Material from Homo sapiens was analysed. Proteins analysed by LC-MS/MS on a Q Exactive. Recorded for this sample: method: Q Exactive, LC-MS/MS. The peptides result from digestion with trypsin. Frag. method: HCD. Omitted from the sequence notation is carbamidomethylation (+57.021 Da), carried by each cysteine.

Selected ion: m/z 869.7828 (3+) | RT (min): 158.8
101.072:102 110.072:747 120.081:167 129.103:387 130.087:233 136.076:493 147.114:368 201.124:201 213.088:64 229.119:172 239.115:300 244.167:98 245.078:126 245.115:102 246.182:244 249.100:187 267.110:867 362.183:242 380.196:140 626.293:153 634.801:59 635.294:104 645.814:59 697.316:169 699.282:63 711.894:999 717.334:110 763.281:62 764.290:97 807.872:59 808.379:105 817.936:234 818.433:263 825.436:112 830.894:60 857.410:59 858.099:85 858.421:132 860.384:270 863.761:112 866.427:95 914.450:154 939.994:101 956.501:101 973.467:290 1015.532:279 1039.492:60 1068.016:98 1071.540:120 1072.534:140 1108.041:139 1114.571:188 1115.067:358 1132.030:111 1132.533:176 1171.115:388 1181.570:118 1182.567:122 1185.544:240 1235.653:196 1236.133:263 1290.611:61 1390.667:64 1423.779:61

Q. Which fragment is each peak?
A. 147.114 y1 +K, 246.182 y2 +V, 711.894 y12^2+, 817.936 y14^2+ +PD, 1114.571 y19^2+, 1171.115 y20^2+ +L, 267.110 b2 +HE, 380.196 b3 +L, 697.316 b6 +STE, 860.384 b7 +Y, 973.467 b8 +I, 1185.544 b10 +PD, 1039.492 b17^2+, 1068.016 b18^2+ +G, 1181.570 b20^2+ +QV, 129.103 y1-H2O, 130.087 y1-NH3, 249.100 b2-H2O, 362.183 b3-H2O, 239.115 a2, 201.124 int. LS, 213.088 int. PD, 101.072 immonium Q, 110.072 immonium H, 120.081 immonium F, 136.076 immonium Y, 818.433 y14^2+ M+1, 1115.067 y19^2+ M+1

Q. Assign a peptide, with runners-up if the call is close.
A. HELSTEYIPDPERVFYTGQVVK
Reliability: 0.99

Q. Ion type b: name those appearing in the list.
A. b2, b3, b6, b7, b8, b10, b17, b18 and b20.